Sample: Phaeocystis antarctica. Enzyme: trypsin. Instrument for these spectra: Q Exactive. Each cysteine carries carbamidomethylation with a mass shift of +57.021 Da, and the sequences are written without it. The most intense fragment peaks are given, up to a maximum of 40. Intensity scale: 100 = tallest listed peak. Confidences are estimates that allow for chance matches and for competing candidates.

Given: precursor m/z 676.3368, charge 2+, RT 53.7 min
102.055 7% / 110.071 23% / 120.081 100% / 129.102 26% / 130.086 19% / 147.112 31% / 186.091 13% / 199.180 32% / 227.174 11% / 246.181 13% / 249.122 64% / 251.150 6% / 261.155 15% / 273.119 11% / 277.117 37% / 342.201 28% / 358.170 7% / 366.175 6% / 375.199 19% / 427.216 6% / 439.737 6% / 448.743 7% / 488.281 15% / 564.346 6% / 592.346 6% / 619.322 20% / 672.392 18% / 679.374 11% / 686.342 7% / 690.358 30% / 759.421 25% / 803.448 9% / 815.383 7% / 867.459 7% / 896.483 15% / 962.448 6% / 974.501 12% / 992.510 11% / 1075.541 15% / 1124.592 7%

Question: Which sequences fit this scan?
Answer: FETGNLAMINGGK
Confidence: 0.99

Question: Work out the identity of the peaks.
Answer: 120.081 (imm F) | 249.122 (a(2)) | 277.117 (b(2)) | 147.112 (y(1)) | 690.358 (y(7)) | 129.102 (y(1)-H2O) | 619.322 (y(6)) | 375.199 (y(4)) | 130.086 (y(1)-NH3) | 261.155 (y(3)) | 488.281 (y(5)) | 974.501 (y(10)) | 273.119 (internal TGN) | 803.448 (y(8)) | 358.170 (y(4)-NH3) | 102.055 (imm E)

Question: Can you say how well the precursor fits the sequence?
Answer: -0.8 ppm, based on a calculated m/z of 676.3374.